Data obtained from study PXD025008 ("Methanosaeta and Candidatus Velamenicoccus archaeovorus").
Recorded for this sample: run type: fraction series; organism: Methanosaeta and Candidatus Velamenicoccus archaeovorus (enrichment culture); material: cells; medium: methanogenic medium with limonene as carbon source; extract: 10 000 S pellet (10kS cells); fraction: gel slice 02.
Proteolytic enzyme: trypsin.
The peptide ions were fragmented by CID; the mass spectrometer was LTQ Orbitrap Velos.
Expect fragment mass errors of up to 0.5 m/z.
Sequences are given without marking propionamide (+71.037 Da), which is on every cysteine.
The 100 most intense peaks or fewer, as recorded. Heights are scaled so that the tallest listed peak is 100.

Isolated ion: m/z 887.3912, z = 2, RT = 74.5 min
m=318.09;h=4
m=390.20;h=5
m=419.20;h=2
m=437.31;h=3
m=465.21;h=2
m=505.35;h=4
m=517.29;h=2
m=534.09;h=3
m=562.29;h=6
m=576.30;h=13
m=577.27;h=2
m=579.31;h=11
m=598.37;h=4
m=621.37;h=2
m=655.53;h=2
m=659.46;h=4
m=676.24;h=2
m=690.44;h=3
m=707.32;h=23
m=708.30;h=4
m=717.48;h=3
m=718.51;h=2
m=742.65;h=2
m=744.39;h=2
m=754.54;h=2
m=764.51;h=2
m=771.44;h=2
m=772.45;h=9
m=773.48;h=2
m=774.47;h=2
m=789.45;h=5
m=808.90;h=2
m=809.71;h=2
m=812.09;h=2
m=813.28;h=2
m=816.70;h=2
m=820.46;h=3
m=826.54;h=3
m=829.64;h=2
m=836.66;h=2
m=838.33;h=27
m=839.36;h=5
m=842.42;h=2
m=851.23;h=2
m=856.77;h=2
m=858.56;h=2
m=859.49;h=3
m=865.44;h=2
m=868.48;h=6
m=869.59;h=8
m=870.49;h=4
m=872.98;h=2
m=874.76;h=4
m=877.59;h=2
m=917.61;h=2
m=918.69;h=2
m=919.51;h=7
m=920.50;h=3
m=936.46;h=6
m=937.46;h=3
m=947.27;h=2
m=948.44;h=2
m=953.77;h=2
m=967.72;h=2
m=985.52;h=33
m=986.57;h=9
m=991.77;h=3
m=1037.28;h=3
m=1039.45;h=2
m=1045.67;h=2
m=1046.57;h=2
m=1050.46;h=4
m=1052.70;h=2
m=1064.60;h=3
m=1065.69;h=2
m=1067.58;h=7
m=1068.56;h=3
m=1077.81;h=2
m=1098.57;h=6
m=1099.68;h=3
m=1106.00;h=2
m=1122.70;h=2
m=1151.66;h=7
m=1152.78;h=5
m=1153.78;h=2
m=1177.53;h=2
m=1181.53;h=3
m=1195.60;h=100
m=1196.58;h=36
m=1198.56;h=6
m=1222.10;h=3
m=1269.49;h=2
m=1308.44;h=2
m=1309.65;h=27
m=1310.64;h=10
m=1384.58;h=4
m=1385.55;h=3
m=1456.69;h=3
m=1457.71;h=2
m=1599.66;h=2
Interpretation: MDAFNPIFMMADSGAR
Chance of being right: 0.99
Also possible: none found
Chemical formula: C76H116N20O23S3
Calculated monoisotopic mass: 1772.7684 Da
Bonds covered: 11 of 15
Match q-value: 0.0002
Observed mass: 1772.768 Da
Residues whose order the peaks leave open: M1-D2, S13-R16
Peak identities: 1195.60 y(11), 1196.58 y(11) iso1, 985.52 y(9), 1309.65 y(12), 838.33 y(8), 707.32 y(7), 576.30 y(6), 579.31 b(5), 1310.64 y(12) iso1, 986.57 y(9) iso1, 772.45 b(7)-NH3, 919.51 b(8)-NH3, 1067.58 b(9), 562.29 b(5)-NH3, 936.46 b(8), 1098.57 y(10), 1198.56 b(10), 839.36 y(8) iso1, 789.45 b(7), 390.20 y(4), 505.35 y(5), 318.09 b(3), 708.30 y(7) iso1, 1384.58 b(12), 1050.46 b(9)-NH3, 598.37 y(11)²⁺, 920.50 b(8)-NH3 iso1, 1068.56 b(9) iso1, 1385.55 b(12) iso1, 437.31 a(4), 1456.69 y(13), 1099.68 y(10) iso1, 937.46 b(8) iso1, 1181.53 b(10)-NH3, 820.46 y(8)-H2O, 1269.49 b(11), 655.53 y(12)²⁺, 771.44 b(7)-H2O, 773.48 b(7)-NH3 iso1, 1457.71 y(13) iso1, 764.51 y(14)²⁺, 1177.53 y(11)-H2O, 465.21 b(4), 577.27 y(6) iso1